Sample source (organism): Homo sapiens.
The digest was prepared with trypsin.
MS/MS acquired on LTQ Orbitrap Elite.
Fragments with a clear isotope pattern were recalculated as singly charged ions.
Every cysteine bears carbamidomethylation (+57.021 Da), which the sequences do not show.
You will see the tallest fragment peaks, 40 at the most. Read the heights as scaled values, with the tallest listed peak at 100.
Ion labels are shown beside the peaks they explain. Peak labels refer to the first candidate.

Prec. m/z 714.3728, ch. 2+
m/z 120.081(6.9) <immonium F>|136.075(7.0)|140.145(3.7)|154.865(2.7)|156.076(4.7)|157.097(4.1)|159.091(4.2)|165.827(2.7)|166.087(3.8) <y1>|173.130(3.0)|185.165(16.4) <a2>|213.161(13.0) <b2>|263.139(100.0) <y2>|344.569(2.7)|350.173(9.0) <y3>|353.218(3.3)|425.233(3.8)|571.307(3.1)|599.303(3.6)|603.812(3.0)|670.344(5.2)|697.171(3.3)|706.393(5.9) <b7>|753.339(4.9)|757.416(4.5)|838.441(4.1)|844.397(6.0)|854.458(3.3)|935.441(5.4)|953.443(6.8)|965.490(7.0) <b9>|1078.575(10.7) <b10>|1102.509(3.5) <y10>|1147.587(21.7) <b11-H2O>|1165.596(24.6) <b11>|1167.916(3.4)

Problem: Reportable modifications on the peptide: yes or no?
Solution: No modification to report.

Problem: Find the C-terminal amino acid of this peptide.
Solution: It is phenylalanine (F).

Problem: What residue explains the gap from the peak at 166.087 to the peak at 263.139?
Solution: Measured gap 97.052 versus residue mass 97.053: a match to proline (P).

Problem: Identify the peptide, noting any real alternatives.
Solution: {"IVLAGDHMQLSPF": 0.99}

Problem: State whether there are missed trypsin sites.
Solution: Count: 0.